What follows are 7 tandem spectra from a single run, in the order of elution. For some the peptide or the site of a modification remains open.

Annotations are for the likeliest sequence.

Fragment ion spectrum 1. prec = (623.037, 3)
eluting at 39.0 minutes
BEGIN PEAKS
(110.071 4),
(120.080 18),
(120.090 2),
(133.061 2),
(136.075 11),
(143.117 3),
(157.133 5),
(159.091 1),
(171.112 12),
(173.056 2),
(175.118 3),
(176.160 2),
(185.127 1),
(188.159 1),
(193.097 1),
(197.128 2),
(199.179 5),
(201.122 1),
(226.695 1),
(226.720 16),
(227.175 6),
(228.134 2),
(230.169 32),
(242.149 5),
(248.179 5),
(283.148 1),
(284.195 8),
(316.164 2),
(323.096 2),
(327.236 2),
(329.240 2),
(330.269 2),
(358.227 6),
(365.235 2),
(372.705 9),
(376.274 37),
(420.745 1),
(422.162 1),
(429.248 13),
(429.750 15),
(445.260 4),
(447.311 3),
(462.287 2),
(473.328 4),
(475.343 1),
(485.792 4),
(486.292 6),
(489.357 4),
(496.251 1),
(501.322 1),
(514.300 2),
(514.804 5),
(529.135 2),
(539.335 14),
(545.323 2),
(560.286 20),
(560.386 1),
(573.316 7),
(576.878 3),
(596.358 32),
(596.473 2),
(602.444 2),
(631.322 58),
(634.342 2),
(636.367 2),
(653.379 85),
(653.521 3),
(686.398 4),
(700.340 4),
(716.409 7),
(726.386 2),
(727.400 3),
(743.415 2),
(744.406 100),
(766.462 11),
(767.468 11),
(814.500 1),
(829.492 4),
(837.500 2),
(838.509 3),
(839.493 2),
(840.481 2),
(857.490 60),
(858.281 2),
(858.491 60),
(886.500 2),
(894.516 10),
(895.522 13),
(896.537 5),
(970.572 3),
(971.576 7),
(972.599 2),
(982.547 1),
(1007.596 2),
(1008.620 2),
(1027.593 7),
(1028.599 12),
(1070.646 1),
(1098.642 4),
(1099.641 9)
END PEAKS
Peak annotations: 744.406 is b5, 653.379 is y4, 858.491 is b6 M+1, 857.490 is b6, 631.322 is b4, 376.274 is y1, 230.169 is whole tag, 596.358 is y3, 560.286 is b3, 539.335 is y2, 895.522 is y7 M+1, 171.112 is internal-LG, 1028.599 is b8 M+1, 136.075 is immonium Y, 767.468 is y5 M+1, 766.462 is y5, 894.516 is y7, 284.195 is internal-LLG, 716.409 is a5, 971.576 is b7 M+1, 1027.593 is b8, 358.227 is b1, 227.175 is internal-IL, 199.179 is internal-IL-CO, 157.133 is internal-AI-CO, 242.149 is internal-LGA, 896.537 is y7 M+2, 829.492 is a6, 445.260 is b2, 838.509 is y6 M+1, 970.572 is b7, 143.117 is internal-LG-CO, 837.500 is y6, 1007.596 is y8, 228.134 is internal-IGG, 185.127 is internal-AI
Sequence: (+229.16)-QSDAILLGAIGGYK(+229.16) picked at isotope +3
P(correct): 0.99
Could also be: none

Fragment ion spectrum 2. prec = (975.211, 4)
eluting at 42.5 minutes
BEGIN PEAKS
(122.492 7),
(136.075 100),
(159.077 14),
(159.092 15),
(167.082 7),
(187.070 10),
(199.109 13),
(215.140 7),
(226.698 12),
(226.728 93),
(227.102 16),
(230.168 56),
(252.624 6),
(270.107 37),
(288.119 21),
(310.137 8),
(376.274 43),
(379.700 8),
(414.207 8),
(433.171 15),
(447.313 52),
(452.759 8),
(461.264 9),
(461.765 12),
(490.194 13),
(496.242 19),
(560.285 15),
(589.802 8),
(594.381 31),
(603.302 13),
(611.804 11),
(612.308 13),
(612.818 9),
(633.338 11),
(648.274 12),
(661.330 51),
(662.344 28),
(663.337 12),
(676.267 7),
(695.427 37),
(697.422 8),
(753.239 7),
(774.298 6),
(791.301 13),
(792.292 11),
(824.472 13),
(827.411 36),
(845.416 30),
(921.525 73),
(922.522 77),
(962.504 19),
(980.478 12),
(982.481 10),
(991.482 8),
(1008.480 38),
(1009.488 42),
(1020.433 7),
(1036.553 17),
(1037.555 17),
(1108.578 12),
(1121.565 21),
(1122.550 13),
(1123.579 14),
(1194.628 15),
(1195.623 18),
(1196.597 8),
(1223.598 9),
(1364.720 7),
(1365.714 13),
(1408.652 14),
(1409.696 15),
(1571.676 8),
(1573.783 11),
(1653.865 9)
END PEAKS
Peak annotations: 136.075 is immonium Y, 922.522 is y6 M+1, 921.525 is y6, 230.168 is whole tag, 447.313 is y2, 661.330 is b4, 376.274 is y1, 1009.488 is b7 M+1, 1008.480 is b7, 695.427 is y4, 270.107 is internal-PGD, 827.411 is b6-H2O, 594.381 is y3, 845.416 is b6, 662.344 is b4 M+1, 288.119 is internal-TGE, 1121.565 is b8, 1195.623 is y9 M+1, 1037.555 is y7 M+1, 1036.553 is y7, 227.102 is internal-PE, 560.285 is b3, 1194.628 is y9, 159.092 is immonium W, 433.171 is internal-YPGD, 159.077 is internal-TG, 1122.550 is b8 M+1, 199.109 is internal-TP, 824.472 is y5, 490.194 is internal-PGDYG, 980.478 is a7, 663.337 is b4 M+2, 633.338 is a4, 187.070 is internal-GE, 461.264 is y6 2+, 452.759 is y6-NH3 2+, 676.267 is internal-PGDYGW, 1364.720 is y11, 215.140 is internal-LT
Sequence: (+229.16)-SENTPSYLTGEYPGDYGWDTAGLSADPETFAK(+229.16)
P(correct): 0.90
Could also be: none

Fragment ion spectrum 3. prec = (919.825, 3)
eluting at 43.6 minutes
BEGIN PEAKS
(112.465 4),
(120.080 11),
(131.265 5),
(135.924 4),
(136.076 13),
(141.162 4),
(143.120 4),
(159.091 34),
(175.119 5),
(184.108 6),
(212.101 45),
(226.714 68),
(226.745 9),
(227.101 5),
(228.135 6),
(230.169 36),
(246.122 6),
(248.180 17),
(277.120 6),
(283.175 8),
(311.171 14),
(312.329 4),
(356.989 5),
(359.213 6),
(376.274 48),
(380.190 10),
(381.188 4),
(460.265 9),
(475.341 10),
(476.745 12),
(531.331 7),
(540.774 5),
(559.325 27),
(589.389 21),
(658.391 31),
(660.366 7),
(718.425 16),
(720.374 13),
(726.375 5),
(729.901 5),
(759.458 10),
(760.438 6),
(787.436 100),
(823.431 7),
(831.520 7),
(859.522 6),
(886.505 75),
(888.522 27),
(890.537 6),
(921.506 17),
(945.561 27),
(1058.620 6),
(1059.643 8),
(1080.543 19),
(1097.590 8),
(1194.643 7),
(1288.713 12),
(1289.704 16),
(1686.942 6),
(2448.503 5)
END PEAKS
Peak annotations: 787.436 is b5, 886.505 is b6, 376.274 is y1, 212.101 is internal-PN, 230.169 is whole tag, 159.091 is immonium W, 658.391 is b4, 888.522 is y6, 945.561 is y7, 559.325 is b3, 589.389 is y3, 1080.543 is b8-NH3, 1289.704 is y10 M+1, 718.425 is y4, 311.171 is internal-VPN, 1288.713 is y10, 475.341 is y2, 460.265 is b2, 1097.590 is b8, 831.520 is y5, 531.331 is a3, 228.135 is internal-IGG, 184.108 is internal-PN-CO, 1058.620 is y8, 359.213 is b1
Sequence: (+229.16)-ETVVEVPNVSWN(+0.98)DIGGLENVK(+229.16)
P(correct): 0.85
Could also be: none

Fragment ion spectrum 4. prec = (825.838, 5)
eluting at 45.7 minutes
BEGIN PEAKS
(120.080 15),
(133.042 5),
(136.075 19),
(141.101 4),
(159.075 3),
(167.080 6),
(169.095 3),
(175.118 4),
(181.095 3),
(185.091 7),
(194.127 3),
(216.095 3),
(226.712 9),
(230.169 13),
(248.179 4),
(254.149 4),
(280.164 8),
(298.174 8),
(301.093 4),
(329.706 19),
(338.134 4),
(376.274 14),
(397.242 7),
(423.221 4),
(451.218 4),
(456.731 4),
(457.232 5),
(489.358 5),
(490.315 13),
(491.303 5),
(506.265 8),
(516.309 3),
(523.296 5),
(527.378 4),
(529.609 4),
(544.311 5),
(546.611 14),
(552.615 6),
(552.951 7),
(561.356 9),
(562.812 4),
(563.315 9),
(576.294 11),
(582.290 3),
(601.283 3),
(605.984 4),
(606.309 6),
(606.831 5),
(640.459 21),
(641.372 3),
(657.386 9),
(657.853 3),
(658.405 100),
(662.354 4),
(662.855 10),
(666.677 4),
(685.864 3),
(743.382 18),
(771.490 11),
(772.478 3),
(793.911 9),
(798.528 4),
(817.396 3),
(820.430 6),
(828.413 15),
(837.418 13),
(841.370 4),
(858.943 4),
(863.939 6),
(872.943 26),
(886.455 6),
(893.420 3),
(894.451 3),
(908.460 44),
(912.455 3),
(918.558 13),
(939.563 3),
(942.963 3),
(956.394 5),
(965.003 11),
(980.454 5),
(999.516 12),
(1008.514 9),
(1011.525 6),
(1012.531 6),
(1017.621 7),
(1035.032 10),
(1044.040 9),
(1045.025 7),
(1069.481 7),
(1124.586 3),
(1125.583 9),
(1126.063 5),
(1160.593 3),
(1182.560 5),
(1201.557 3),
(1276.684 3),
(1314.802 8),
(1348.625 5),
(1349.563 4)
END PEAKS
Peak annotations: 658.405 is y4, 908.460 is b17 2+, 872.943 is b16 2+, 136.075 is immonium Y, 329.706 is y4 2+, 743.382 is b13 2+, 828.413 is b15-H2O 2+, 120.080 is immonium F, 376.274 is y1, 490.315 is y2, 837.418 is b15 2+, 230.169 is whole tag, 918.558 is y6, 999.516 is b19-H2O 2+, 965.003 is b18 2+, 771.490 is y5, 1035.032 is b20-H2O 2+, 1125.583 is b21 2+, 561.356 is y3, 1044.040 is b20 2+, 563.315 is b9 2+, 793.911 is b14 2+, 1008.514 is b19 2+, 657.386 is internal-PSIVFL, 280.164 is internal-IPS-H2O, 298.174 is internal-IPS, 1314.802 is y10, 185.091 is internal-PS, 397.242 is internal-PSIV, 1017.621 is y7, 167.080 is internal-PS-H2O, 863.939 is b16-H2O 2+, 133.042 is immonium C(cam), 544.311 is internal-PSIVF, 606.831 is b10 2+, 1348.625 is b26 2+, 141.101 is internal-PA-CO, 685.864 is b12 2+, 159.075 is internal-AS, 216.095 is internal-SAG, 169.095 is internal-PA, 641.372 is y4-NH3
Sequence: (+229.16)-RPVVGVGC(+57.02)ASTGDTSAALSAYC(+57.02)ASAGIPSIVFLPANK(+229.16) picked at isotope +2
P(correct): 0.99
Could also be: none

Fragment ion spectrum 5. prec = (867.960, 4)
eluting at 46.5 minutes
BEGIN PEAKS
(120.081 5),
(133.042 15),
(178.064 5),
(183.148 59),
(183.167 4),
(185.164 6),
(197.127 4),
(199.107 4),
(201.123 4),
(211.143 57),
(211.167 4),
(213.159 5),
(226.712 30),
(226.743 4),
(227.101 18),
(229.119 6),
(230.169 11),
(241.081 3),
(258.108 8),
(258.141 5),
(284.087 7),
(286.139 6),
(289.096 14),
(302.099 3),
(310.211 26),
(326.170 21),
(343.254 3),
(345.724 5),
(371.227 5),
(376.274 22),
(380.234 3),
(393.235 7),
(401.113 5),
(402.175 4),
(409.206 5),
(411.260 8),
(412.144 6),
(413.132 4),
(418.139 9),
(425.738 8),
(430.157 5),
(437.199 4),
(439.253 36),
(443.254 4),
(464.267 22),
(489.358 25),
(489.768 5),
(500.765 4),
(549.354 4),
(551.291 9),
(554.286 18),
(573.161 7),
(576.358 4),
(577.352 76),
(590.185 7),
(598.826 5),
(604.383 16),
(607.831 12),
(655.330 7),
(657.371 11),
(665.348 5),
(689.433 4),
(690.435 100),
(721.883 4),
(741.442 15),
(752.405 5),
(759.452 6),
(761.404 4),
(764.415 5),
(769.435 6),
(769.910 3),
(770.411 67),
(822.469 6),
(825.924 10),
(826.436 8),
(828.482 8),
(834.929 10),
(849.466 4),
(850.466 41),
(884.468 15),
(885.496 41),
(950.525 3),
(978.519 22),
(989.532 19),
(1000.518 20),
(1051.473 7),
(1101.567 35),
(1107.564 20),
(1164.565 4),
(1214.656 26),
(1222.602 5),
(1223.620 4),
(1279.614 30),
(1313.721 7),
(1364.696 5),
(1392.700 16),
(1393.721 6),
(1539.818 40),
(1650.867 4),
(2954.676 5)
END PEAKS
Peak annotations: 690.435 is b4, 577.352 is b3, 770.411 is y12 2+, 183.148 is internal-PI-CO, 211.143 is internal-PI, 885.496 is y6, 850.466 is b5, 1539.818 is y12, 439.253 is internal-PIVE, 1101.567 is y8, 1279.614 is b9, 310.211 is internal-LVP, 1214.656 is y9, 489.358 is y2, 464.267 is b2, 376.274 is y1, 978.519 is b6, 326.170 is internal-VEP, 1000.518 is y7, 1107.564 is b7, 989.532 is y16 2+, 227.101 is internal-EP, 1392.700 is b10, 604.383 is y3, 741.442 is y4, 884.468 is y14 2+, 133.042 is immonium C(cam), 289.096 is internal-C(+57.02)Q, 607.831 is y9 2+, 657.371 is y10 2+, 230.169 is whole tag, 825.924 is y13-H2O 2+, 834.929 is y13 2+, 551.291 is y8 2+, 418.139 is internal-C(+57.02)QE, 258.108 is internal-QE, 826.436 is y13-H2O 2+ M+1, 828.482 is y5, 655.330 is internal-PEVLTD, 1313.721 is y10, 393.235 is b1, 284.087 is internal-EN(+0.98)G-H2O, 185.164 is internal-LV-CO, 822.469 is a5, 229.119 is internal-VE, 286.139 is internal-N(+0.98)GL, 1393.721 is b10 M+1, 430.157 is internal-QEN(+0.98)G, 1222.602 is b8, 598.826 is y9-H2O 2+, 665.348 is internal-PIVEPE, 213.159 is internal-LV, 371.227 is y4 2+, 1364.696 is a10, 443.254 is y6 2+, 201.123 is internal-VE-CO, 199.107 is internal-EP-CO, 1650.867 is y13-H2O, 500.765 is y7 2+, 197.127 is internal-VP, 1223.620 is b8 M+1, 761.404 is y12-H2O 2+, 721.883 is y11 2+, 549.354 is a3, 402.175 is internal-IC(+57.02)Q, 769.910 is y26 4+, 950.525 is a6, 302.099 is internal-EN(+0.98)G
Sequence: (+229.16)-YAIIC(+57.02)QEN(+0.98)GLVPIVEPEVLTDGSHDIK(+229.16)
P(correct): 0.90
Could also be: none
Species: Arabidopsis thaliana

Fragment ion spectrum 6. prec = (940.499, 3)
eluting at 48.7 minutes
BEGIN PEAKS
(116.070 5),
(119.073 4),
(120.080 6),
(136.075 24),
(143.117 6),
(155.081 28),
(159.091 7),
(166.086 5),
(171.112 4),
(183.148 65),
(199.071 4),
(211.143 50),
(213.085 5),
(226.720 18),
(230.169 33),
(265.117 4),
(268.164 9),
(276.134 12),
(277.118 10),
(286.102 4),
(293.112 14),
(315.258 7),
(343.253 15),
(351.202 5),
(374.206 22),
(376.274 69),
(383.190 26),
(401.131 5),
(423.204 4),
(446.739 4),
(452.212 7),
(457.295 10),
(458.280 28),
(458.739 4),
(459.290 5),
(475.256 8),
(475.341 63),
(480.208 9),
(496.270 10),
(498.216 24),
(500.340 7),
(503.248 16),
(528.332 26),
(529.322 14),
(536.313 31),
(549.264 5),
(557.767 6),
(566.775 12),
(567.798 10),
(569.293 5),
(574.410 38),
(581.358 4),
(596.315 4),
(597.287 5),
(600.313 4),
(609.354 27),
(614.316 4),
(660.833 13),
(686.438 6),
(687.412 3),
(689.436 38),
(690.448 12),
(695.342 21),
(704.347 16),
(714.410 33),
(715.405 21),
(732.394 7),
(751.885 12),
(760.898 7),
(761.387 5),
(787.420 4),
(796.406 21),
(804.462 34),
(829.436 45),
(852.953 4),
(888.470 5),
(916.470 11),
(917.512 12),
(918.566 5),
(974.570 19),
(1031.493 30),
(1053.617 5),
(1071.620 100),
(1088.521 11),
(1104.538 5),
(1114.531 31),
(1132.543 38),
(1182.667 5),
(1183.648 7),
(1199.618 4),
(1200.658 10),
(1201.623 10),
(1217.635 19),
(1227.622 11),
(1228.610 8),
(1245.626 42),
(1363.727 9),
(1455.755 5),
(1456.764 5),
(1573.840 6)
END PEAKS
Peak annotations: 1071.620 is y8, 376.274 is y1, 183.148 is internal-LP-CO, 475.341 is y2, 211.143 is internal-LP, 829.436 is b5, 1245.626 is b9, 1132.543 is b8, 574.410 is y3, 689.436 is y4, 804.462 is y5, 230.169 is whole tag, 714.410 is b4, 536.313 is y8 2+, 1114.531 is b8-H2O, 1031.493 is b7, 155.081 is internal-PG, 528.332 is b3, 383.190 is internal-PGLD, 136.075 is immonium Y, 498.216 is internal-PGLDD, 374.206 is internal-PIY, 715.405 is b4 M+1, 974.570 is y7, 1217.635 is a9, 503.248 is internal-PIYE, 343.253 is b1, 293.112 is internal-YE, 690.448 is y4 M+1, 1227.622 is b9-H2O, 916.470 is b6, 457.295 is b2, 1200.658 is y9, 268.164 is internal-PGL, 1363.727 is y10, 1228.610 is b9-H2O M+1, 159.091 is immonium W, 500.340 is a3, 315.258 is a1, 143.117 is internal-GL-CO, 888.470 is a6, 597.287 is internal-PGLDDV, 1104.538 is a8, 1456.764 is b11 M+1, 1455.755 is b11, 1053.617 is y8-H2O, 171.112 is internal-GL, 265.117 is internal-YE-CO
Sequence: (+229.16)-INAWN(+0.98)SDTLPIYEPGLDDVVK(+229.16) picked at isotope +1
P(correct): 0.60
Could also be: (+229.16)-IN(+0.98)AWNSDTLPIYEPGLDDVVK(+229.16) picked at isotope +1, probability 0.30

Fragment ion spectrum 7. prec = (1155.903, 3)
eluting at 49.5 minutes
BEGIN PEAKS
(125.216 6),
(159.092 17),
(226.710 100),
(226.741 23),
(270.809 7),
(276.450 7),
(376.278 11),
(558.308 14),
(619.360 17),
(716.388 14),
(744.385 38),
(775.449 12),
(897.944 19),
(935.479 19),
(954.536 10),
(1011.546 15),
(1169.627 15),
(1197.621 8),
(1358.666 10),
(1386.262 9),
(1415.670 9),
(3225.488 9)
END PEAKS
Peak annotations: 744.385 is b4, 935.479 is y7, 897.944 is y15 2+, 619.360 is y4, 159.092 is immonium W, 1169.627 is a8, 1011.546 is b7, 716.388 is a4, 558.308 is b3, 775.449 is y6, 376.278 is y1, 1358.666 is y10, 1415.670 is y11, 1197.621 is b8
Sequence: (+229.16)-DVNWPIGWPVGGYPGPQGPYYC(+57.02)GVGADK(+229.16) picked at isotope +1
P(correct): 0.90
Could also be: none
Species: Arabidopsis thaliana

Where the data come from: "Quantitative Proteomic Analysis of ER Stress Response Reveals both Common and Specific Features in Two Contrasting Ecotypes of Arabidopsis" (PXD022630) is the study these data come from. The biological source of the sample is Arabidopsis thaliana. Whole 9-day-old seedlings treated 12 h with 5 µg/mL tunicamycin or untreated; urea lysis, TCA precipitation, trypsin digestion, TMT labelling, high-pH reverse-phase fractionation, nanoLC-MS/MS on Q Exactive Plus. Recorded for this sample: material: whole seedlings. enzyme=trypsin. Fragmentation used: HCD.